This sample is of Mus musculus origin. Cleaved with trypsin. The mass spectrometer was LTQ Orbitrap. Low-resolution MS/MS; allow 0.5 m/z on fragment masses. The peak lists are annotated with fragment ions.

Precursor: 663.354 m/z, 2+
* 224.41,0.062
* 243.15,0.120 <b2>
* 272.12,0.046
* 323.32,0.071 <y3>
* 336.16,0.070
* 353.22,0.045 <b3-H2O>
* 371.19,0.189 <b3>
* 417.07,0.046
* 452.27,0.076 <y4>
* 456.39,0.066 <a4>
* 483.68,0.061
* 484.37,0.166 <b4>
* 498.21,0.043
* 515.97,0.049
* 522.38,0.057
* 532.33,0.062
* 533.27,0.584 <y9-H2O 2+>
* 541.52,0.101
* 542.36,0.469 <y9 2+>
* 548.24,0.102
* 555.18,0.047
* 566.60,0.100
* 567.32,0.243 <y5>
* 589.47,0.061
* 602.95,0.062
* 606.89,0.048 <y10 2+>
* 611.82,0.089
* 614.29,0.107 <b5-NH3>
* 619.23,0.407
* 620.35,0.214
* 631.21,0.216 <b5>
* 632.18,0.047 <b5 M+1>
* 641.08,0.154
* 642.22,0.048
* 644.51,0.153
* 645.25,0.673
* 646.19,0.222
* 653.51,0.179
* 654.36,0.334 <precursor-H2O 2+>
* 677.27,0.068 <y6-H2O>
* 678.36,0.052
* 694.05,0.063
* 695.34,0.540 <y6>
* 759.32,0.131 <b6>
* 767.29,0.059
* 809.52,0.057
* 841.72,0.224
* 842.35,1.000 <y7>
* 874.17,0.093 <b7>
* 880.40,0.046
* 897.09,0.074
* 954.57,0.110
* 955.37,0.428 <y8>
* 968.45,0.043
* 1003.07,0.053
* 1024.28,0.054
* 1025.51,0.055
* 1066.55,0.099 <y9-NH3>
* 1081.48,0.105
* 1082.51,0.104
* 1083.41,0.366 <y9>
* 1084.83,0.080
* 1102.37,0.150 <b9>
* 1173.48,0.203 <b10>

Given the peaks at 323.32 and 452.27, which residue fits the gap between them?
The peaks are 128.95 apart, matching glutamate (E) with residue mass 129.04.

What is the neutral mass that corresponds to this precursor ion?
Take the m/z, subtract 1.00728, multiply what remains by 2, and you get 1324.693 Da.

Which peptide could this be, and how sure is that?
LEQLFQDEVAK(+6) (prob. 0.99)

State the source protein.
Plectin (Plec, Q9QXS1), residues 2661 to 2671.

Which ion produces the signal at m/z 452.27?
Ion: y4. m/z: 452.27. Corresponds to the last 4 residues (EVAK), charge 1+.